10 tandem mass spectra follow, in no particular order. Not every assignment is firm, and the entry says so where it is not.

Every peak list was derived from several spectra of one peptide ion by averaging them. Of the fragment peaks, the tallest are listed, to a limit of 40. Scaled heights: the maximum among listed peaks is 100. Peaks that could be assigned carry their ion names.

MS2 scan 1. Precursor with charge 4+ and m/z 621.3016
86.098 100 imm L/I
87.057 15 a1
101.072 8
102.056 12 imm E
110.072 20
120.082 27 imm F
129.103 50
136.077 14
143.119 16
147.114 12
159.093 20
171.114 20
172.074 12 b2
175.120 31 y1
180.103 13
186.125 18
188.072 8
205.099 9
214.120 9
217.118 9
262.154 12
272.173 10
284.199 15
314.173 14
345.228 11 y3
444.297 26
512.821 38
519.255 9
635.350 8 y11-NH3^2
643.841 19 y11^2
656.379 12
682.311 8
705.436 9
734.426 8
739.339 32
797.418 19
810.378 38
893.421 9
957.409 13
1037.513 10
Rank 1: NGGEATSGFFEVPKNETKEN[Deamidated]GIR
ID confidence: uncertain
Not ruled out: NGGEATSGFFEVPKN[Deamidated]ETKENGIR - outside chance

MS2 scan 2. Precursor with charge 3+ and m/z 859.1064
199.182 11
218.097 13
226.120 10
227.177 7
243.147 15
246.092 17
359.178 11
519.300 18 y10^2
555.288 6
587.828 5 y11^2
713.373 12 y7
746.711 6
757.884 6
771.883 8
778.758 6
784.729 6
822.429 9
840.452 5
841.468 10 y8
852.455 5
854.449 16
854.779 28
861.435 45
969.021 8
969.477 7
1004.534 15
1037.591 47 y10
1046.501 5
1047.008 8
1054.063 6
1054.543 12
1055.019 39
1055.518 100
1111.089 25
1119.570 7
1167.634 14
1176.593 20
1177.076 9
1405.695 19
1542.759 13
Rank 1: NM[Oxidation]IN[Deamidated]VALNN[Deamidated]GTLQHPVKGVHTGSR
ID confidence: outside chance
Not ruled out: N[Deamidated]M[Oxidation]INVALNN[Deamidated]GTLQHPVKGVHTGSR - outside chance; NM[Oxidation]INVALN[Deamidated]N[Deamidated]GTLQHPVKGVHTGSR - outside chance

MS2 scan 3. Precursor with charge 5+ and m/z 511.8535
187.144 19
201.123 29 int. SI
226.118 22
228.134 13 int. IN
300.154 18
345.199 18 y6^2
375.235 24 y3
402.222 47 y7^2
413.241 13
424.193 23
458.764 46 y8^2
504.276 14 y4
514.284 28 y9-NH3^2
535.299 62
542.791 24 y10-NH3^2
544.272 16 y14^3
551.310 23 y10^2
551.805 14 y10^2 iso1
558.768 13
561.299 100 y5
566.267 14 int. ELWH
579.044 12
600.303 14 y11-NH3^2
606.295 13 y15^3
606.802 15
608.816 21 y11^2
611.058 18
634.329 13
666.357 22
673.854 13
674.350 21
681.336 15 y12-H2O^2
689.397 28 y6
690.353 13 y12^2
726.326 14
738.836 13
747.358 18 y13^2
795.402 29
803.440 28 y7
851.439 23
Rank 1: N[Deamidated]QRPELWHNYN[Deamidated]GQINKGESIR
ID confidence: favoured
Not ruled out: NQRPELWHN[Deamidated]YN[Deamidated]GQINKGESIR - outside chance

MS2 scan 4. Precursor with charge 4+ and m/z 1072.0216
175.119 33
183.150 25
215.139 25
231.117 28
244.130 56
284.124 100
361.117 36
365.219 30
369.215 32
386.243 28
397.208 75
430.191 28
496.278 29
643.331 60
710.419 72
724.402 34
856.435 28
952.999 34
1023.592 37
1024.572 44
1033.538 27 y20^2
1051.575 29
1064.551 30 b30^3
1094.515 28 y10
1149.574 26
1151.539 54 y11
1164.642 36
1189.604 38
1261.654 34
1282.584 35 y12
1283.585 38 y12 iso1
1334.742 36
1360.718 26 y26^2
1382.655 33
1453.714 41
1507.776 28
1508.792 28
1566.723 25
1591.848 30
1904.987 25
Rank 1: M[Oxidation]QGEMISLPGN[Deamidated]RYAIALN[Deamidated]LERDSVGAVVMGPYADLAEGMK
ID confidence: outside chance
Not ruled out: MQGEM[Oxidation]ISLPGN[Deamidated]RYAIALN[Deamidated]LERDSVGAVVMGPYADLAEGMK - outside chance

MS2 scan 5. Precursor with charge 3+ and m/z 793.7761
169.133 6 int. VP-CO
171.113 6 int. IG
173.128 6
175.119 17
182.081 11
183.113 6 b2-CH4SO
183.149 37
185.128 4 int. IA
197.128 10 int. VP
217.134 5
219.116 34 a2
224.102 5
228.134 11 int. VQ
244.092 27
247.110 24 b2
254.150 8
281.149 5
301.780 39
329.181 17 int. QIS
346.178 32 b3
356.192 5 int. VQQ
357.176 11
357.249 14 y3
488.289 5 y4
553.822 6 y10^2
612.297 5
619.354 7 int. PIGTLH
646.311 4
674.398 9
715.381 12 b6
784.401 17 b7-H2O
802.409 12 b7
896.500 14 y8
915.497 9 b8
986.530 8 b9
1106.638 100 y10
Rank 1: M[Oxidation]VVQQISIASTVPIGTLHMPLK
ID confidence: probable
Monoisotopic mass: 2378.3066 Da
Intensity explained: 66%

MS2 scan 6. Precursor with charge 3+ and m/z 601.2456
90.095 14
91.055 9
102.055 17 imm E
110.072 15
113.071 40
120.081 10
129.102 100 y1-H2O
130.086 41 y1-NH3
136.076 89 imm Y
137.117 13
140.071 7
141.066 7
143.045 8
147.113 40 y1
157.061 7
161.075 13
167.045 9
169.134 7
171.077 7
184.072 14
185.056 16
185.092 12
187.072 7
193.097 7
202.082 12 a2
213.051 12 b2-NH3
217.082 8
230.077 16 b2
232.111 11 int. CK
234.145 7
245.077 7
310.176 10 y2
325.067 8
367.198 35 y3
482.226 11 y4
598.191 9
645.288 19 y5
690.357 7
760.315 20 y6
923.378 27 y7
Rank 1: N[Deamidated]NETTSCKYDYDGYK
ID confidence: uncertain
Not ruled out: NN[Deamidated]ETTSCKYDYDGYK - uncertain

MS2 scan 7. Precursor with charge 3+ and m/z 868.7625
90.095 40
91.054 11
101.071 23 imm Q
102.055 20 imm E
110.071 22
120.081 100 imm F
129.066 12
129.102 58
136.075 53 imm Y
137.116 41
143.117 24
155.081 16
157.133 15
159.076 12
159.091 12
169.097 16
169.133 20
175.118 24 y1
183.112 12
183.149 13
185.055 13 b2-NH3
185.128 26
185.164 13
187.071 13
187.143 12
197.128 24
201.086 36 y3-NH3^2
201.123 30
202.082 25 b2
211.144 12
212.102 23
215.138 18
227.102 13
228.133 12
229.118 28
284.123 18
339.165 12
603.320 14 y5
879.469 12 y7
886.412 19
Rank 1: NSN[Deamidated]FFGLVDGLN[Deamidated]FAVQYLGKNER
ID confidence: uncertain
Not ruled out: N[Deamidated]SNFFGLVDGLN[Deamidated]FAVQYLGKNER - outside chance; N[Deamidated]SN[Deamidated]FFGLVDGLNFAVQYLGKNER - outside chance

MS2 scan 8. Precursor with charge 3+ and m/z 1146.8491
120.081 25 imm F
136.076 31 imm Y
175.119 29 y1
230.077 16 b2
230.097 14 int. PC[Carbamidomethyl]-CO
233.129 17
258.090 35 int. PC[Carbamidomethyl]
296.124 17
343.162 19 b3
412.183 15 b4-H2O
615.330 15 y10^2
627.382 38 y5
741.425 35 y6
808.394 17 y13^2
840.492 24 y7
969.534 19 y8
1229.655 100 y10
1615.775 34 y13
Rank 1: NDLSYAGN[Deamidated]FLNMM[Oxidation]FSTPC[Carbamidomethyl]EPYEVNPILER
ID confidence: outside chance
Not ruled out: NDLSYAGNFLN[Deamidated]M[Oxidation]MFSTPC[Carbamidomethyl]EPYEVNPILER - outside chance; NDLSYAGN[Deamidated]FLNM[Oxidation]MFSTPC[Carbamidomethyl]EPYEVNPILER - outside chance

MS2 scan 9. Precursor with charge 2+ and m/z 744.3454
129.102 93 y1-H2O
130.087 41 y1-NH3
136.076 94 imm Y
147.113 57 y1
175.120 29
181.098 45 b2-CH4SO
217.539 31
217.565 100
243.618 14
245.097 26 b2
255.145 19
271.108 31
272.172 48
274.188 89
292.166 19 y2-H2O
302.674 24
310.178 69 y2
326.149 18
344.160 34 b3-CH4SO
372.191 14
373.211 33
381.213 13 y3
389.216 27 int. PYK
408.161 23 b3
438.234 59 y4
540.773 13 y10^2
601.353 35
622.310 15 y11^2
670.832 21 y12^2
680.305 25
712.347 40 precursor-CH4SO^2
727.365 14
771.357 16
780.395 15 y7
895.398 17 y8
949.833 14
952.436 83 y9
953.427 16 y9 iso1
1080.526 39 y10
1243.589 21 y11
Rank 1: M[Oxidation]PYKGDNIN[Deamidated]GAYK
ID confidence: probable
Not ruled out: M[Oxidation]PYKGDN[Deamidated]INGAYK - outside chance
Monoisotopic mass: 1486.6762 Da
Intensity explained: 61%

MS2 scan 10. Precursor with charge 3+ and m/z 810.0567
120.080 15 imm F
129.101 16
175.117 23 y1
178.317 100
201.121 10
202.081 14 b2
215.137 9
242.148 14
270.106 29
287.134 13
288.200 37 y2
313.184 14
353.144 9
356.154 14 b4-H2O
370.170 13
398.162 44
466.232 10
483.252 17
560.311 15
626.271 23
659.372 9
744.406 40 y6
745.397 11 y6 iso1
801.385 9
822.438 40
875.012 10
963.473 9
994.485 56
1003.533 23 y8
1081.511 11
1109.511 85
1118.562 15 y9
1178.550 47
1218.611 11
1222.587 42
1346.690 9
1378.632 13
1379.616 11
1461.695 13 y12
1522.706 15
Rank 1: NSTAMLTTFN[Deamidated]EVN[Deamidated]MKPIMDLR
ID confidence: probable
Monoisotopic mass: 2427.1484 Da
Intensity explained: 22%

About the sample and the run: Taxon: Escherichia coli. MS/MS fragmentation: HCD.